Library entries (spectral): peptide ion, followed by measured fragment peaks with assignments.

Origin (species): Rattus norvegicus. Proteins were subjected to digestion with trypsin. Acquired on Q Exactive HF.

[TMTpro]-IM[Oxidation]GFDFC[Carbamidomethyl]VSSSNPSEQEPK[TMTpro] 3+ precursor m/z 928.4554
> 110.071 13.3
> 120.081 33.4 imm(F)
> 159.092 22.5
> 230.170 11.2
> 233.180 7.9
> 305.215 13.4 cleaved tag
> 323.225 32.1
> 418.299 12.8 b1
> 451.320 85.1 y1
> 522.357 88.7
> 548.373 100.0 y2
> 571.236 8.1 int. PSEQE
> 659.405 9.9 y3-H2O
> 677.417 10.6 y3
> 691.411 7.6
> 708.437 51.3
> 732.423 9.7
> 769.423 14.7 b4
> 782.491 19.2
> 805.473 10.2 y4
> 822.479 24.8
> 841.485 9.3
> 869.480 14.2
> 884.451 41.2 b5
> 934.511 7.8 y5
> 937.509 13.4
> 952.518 16.0
> 970.528 21.1
> 994.529 22.2
> 1003.531 13.9 y6-H2O
> 1031.521 29.0 b6
> 1055.601 8.8
> 1100.538 11.7
> 1118.602 29.8 y7
> 1122.586 8.7
> 1137.667 7.8
> 1165.662 16.5
> 1183.663 14.5
> 1191.547 17.8 b7
> 1243.643 10.4
> 1290.620 12.0 b8
> 1314.680 11.2
> 1355.709 23.7
> 1699.856 8.9
> 1793.995 50.5
> 1908.039 33.2
> 2027.113 37.0
> 2055.106 90.8
> 2140.198 44.5
> 2151.173 8.2
> 2168.193 98.5
> 2287.269 18.6
> 2315.258 36.9
> 2373.285 56.0
> 2390.310 26.3
> 2473.350 23.4
> 2501.343 43.7
> 2570.365 21.9
> 2627.378 14.2
> 2644.395 7.6
> 2688.442 9.8
> 2773.453 8.4
> 2782.418 16.6
> 2783.628 12.7
Confidence: almost certain, 99%

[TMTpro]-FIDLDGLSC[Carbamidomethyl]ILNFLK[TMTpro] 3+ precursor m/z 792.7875
> 120.081 24.0 imm(F)
> 136.076 3.1
> 201.123 2.7 int. LS
> 228.135 3.1 int. LN
> 229.118 2.9 int. ID
> 230.170 3.9
> 234.124 2.7 int. NF-CO
> 246.127 4.0
> 248.070 4.1 int. SC[Carbamidomethyl]
> 262.119 2.9 int. NF
> 305.215 7.3 cleaved tag
> 348.257 15.3
> 366.267 2.5
> 388.288 4.2
> 392.247 4.5
> 404.283 5.7
> 418.299 8.3
> 451.320 50.1 y1
> 452.283 8.8 b1
> 517.367 7.8
> 564.404 42.5 y2
> 565.367 11.1 b2
> 578.310 4.5
> 652.437 3.5
> 679.355 3.0
> 680.394 29.5 b3
> 680.432 17.9
> 708.405 3.4
> 709.407 3.7
> 711.473 20.0 y3
> 745.406 3.3
> 765.525 2.7
> 808.405 2.5
> 808.490 6.1 y4-NH3
> 809.405 2.5
> 825.516 26.0 y4
> 836.485 3.0
> 908.505 28.4 b5
> 921.574 5.1 y5-NH3
> 923.428 3.6
> 924.431 4.2
> 938.600 16.4 y5
> 949.569 3.0
> 965.527 100.0 b6
> 1006.465 17.5
> 1024.468 5.8
> 1024.477 3.7
> 1050.614 4.9 a7
> 1059.563 3.0
> 1078.611 32.2 b7
> 1125.538 3.0
> 1138.616 5.3
> 1147.634 20.0 b8-H2O
> 1154.537 2.7
> 1165.644 16.7 b8
> 1172.547 7.2
> 1216.654 6.8
> 1234.665 13.9
> 1307.664 8.0 b9-H2O
> 1325.675 8.9 b9
> 1347.747 2.8
> 1438.758 3.5 b10
> 1518.943 3.8
> 1812.950 6.4 b13
Confidence: almost certain, 99%

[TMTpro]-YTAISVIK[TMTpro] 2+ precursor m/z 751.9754
> 110.071 18.9
> 120.081 5.2
> 157.097 4.4
> 185.092 4.7
> 230.114 6.7
> 230.170 14.4
> 232.177 4.4
> 233.180 11.1
> 305.215 16.7 cleaved tag
> 323.225 12.8
> 388.289 5.7
> 419.258 4.9
> 440.283 10.8 a1
> 451.320 40.9 y1
> 468.278 19.5 b1
> 538.354 10.3
> 548.373 20.9
> 556.316 9.0
> 564.404 20.2 y2
> 566.324 8.5
> 569.326 12.5 b2
> 607.411 3.3
> 622.350 4.3 b3-H2O
> 625.364 4.5
> 635.348 8.2
> 635.405 10.6
> 637.421 5.3
> 640.363 25.0 b3
> 653.358 28.4
> 655.385 3.9
> 663.473 8.7 y3
> 724.432 8.5
> 725.452 4.0
> 734.416 3.1
> 763.463 3.3
> 765.481 3.1
> 769.428 17.1
> 822.471 6.8 b5-H2O
> 840.479 22.0 b5
> 854.517 3.2
> 863.588 9.6 y5
> 865.513 3.7
> 882.512 9.3
> 896.517 3.2
> 921.537 18.1 b6-H2O
> 934.626 7.0 y6
> 939.547 13.9 b6
> 965.549 22.7
> 983.560 9.2
> 1032.603 19.7
> 1035.676 11.1 y7
> 1052.633 15.4 b7
> 1096.587 4.2
> 1161.611 7.0
> 1198.743 4.4
> 1231.702 4.9
> 1273.789 3.0
> 1285.708 5.7
> 1298.665 7.2
> 1324.798 3.8
> 1341.813 49.6
> 1345.826 57.6
> 1502.947 100.0 precursor
> 2173.120 3.4
Confidence: almost certain, 99%

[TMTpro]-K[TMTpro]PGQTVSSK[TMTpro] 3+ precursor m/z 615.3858
> 110.071 6.9
> 175.119 6.3
> 230.170 13.6
> 232.177 4.6
> 233.180 11.0
> 305.214 11.3 cleaved tag
> 323.225 18.8
> 388.288 6.1
> 418.204 6.6
> 420.241 4.7
> 451.320 11.7 y1
> 538.352 9.8 y2
> 576.380 9.1
> 577.380 14.2
> 579.390 4.6
> 580.385 7.0
> 581.393 10.4
> 601.360 3.6
> 625.384 21.8 y3
> 692.462 3.3
> 709.522 9.8 a1
> 724.453 9.4 y4
> 737.517 37.9 b1
> 825.499 9.2 y5
> 946.497 3.5
> 947.496 11.7
> 950.510 3.1
> 951.511 7.2
> 991.653 3.9 a4
> 1010.583 3.4 y7
> 1019.651 8.5 b4
> 1047.662 4.4
> 1059.634 4.7
> 1107.634 59.7 y8
> 1120.698 12.8 b5
> 1128.665 8.9
> 1175.724 3.3
> 1219.766 10.1 b6
> 1306.802 5.3 b7
> 1417.850 6.6
> 1419.844 6.6
> 1425.870 7.4
> 1427.877 5.5
> 1450.839 5.8
> 1457.858 5.1
> 1504.851 3.8
> 1521.871 8.3
> 1523.871 28.8
> 1527.892 7.4
> 1529.891 8.2
> 1530.894 22.5
> 1539.937 6.5
> 1578.981 41.7
> 1582.994 28.5
> 1611.972 7.2
> 1614.983 5.5
> 1664.995 3.6
> 1668.993 6.8
> 1683.004 100.0
> 1687.016 72.5
> 1713.010 5.3
> 1736.927 3.3
> 1740.121 25.4
> 1844.144 81.4 precursor
Confidence: almost certain, 99%

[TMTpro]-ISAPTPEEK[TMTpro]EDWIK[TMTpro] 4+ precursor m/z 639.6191
> 110.071 4.2
> 153.102 3.8
> 159.092 25.4 imm(W)
> 171.113 9.4 int. PT-CO
> 181.097 4.8 int. PT-H2O
> 199.108 11.7 int. PT
> 227.103 11.9 int. PE
> 230.170 6.5
> 233.180 4.6
> 305.214 13.2 cleaved tag
> 323.225 3.8
> 356.145 6.3 int. PEE
> 388.288 11.2
> 390.304 5.9 a1
> 418.299 19.2 b1
> 451.320 79.1 y1
> 487.320 9.4 b2-H2O
> 505.331 29.8 b2
> 548.373 12.6 a3
> 558.357 17.2 b3-H2O
> 562.353 6.4 int. EK[TMTpro]
> 564.404 44.8 y2
> 575.365 3.7
> 576.368 100.0 b3
> 673.422 4.3 b4
> 677.378 8.7 int. K[TMTpro]ED
> 691.394 6.1 int. EEK[TMTpro]
> 728.463 6.6
> 730.439 7.0
> 746.474 8.6 a5
> 750.483 23.5 y3
> 756.458 9.0 b5-H2O
> 774.468 46.8 b5
> 788.447 9.4 int. PEEK[TMTpro]
> 788.454 5.1
> 806.422 10.8 int. EK[TMTpro]ED
> 825.516 3.5
> 853.511 3.9 b6-H2O
> 865.510 11.8 y4
> 889.495 3.8
> 899.480 3.4
> 917.490 9.0 int. PEEK[TMTpro]E
> 935.463 8.1
> 994.554 7.4 y5
> 1014.506 4.5
> 1032.517 36.9 int. PEEK[TMTpro]ED
> 1143.548 3.5
> 1190.601 7.9
> 1218.597 6.4
> 1331.681 3.5
> 1426.856 8.6 y6
> 1543.896 5.0 b9-H2O
> 1555.898 10.9 y7
> 1561.910 4.3 b9
> 1620.855 7.1
> 1624.868 8.9
> 1648.850 4.3
> 1684.941 8.8 y8
> 1690.953 4.8 b10
> 1763.983 7.0 y9-H2O
> 1781.993 42.5 y9
> 1787.967 12.1 b11-H2O
> 1805.978 32.7 b11
> 1992.064 4.6 b12
Confidence: almost certain, 99%